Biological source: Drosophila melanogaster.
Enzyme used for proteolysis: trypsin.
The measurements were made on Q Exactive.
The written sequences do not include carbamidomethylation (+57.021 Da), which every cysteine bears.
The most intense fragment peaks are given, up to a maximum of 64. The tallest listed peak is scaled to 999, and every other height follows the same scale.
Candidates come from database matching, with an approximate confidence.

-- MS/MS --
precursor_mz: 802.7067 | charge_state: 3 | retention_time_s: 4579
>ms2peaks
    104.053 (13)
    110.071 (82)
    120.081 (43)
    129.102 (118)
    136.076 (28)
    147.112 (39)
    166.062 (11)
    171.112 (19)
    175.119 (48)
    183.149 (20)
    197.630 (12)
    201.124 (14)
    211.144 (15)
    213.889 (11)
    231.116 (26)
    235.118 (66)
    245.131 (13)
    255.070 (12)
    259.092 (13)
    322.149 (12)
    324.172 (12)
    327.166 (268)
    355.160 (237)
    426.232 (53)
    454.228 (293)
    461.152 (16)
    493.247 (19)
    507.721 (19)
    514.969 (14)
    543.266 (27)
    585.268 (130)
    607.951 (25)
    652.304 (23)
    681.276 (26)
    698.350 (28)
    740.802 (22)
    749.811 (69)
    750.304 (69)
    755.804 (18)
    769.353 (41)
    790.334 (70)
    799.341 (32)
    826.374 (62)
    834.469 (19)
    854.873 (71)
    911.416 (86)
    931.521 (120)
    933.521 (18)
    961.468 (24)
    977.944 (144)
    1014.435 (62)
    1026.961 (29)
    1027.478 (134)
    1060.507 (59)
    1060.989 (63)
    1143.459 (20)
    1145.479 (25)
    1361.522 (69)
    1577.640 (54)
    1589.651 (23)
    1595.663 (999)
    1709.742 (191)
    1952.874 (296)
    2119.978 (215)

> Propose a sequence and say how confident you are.
1. [Gln->pyro-Glu]-QSGVVMLLPHSMEGMGPEHSSGR | 99%

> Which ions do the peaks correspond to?
1595.663 = y15+; 1952.874 = y18+; 454.228 = b5+; 327.166 = a4+; 355.160 = b4+; 585.268 = b6+; 911.416 = y17++; 110.071 = H immonium; 854.873 = y16++; 749.811 = y14++; 235.118 = int. PH; 826.374 = y8+; 1014.435 = y10+; 1577.640 = y15-H2O+; 426.232 = a5+; 175.119 = y1+; 769.353 = y7+; 698.350 = b7+; 543.266 = y5+; 681.276 = y13++; 231.116 = int. VM; 740.802 = y14-H2O++; 183.149 = int. LP-CO; 507.721 = y10++; 211.144 = int. LP; 245.131 = int. ML; 104.053 = M immonium; 322.149 = int. PHS

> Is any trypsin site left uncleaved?
No missed cleavages.

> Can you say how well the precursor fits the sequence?
The calculated m/z is 802.7048, so the error is +2.3 ppm.

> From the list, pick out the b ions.
b4, b5, b6 and b7.